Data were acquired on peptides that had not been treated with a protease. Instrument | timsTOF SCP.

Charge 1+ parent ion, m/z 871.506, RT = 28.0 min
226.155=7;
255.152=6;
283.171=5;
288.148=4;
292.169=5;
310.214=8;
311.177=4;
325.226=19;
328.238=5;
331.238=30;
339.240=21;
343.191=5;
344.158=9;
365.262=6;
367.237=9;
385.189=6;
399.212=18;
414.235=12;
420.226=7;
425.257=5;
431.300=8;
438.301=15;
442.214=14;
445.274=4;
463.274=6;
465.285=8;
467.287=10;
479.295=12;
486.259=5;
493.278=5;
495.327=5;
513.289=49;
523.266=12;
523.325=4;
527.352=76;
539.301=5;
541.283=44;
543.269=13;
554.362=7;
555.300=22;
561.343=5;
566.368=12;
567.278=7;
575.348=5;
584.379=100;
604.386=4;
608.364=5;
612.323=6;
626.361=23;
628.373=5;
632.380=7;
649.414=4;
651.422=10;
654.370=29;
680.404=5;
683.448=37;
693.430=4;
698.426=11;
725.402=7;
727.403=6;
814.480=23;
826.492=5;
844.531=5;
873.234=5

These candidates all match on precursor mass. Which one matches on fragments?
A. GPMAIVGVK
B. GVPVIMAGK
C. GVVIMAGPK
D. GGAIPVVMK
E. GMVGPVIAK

E (GMVGPVIAK).

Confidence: 0.99
Ion assignments:
310.214: int(PVI)
331.238: y3
367.237: int(GPVI)
385.189: int(MVGP)
442.214: b5
513.289: a6
523.266: b6-H2O
527.352: y5
541.283: b6
584.379: y6
654.370: b7
683.448: y7
725.402: b8
814.480: y8